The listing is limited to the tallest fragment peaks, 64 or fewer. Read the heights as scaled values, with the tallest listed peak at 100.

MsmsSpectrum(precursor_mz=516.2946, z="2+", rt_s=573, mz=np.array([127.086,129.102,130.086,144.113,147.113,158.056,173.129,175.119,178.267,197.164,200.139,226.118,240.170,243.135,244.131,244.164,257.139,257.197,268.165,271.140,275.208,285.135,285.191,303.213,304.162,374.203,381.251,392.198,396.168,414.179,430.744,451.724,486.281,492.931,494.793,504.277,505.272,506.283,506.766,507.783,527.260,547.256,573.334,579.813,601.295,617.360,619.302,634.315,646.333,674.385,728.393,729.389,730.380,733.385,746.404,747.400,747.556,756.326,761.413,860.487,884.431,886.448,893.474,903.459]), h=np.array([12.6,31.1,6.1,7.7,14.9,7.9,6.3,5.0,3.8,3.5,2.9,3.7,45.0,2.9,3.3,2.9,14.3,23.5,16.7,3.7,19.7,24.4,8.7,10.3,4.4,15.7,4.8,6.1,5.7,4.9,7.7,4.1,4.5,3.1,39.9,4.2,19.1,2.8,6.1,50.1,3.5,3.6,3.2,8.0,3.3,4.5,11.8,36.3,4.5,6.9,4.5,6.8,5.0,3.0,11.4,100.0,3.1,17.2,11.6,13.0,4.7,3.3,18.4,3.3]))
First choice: K[Carbamyl]ILESDRK 80%; alternatively [Carbamyl]-KILESDRK 10%
The doubt is over which residue is modified.
Taxon: Mus musculus | Measured neutral mass: 1030.575 Da
Peak identities for the first candidate: 147.11: y1 | 303.21: y2 | 505.27: y4 | 634.32: y5 | 747.40: y6 | 374.20: y6^2+ | 860.49: y7 | 430.74: y7^2+ | 285.19: b2 | 129.10: y1-18 | 130.09: y1-17 | 244.13: y4-18^2+ | 268.17: b2-17 | 381.25: b3-17 | 144.11: a1 | 257.20: a2 | 507.78: p-17^2+ | 243.14: int. LE

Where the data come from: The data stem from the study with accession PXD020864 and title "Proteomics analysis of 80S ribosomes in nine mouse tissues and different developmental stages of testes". Derived from Mus musculus. Protease for the digest: trypsin. MS2 spectra: HCD, acquired on Orbitrap Fusion Lumos.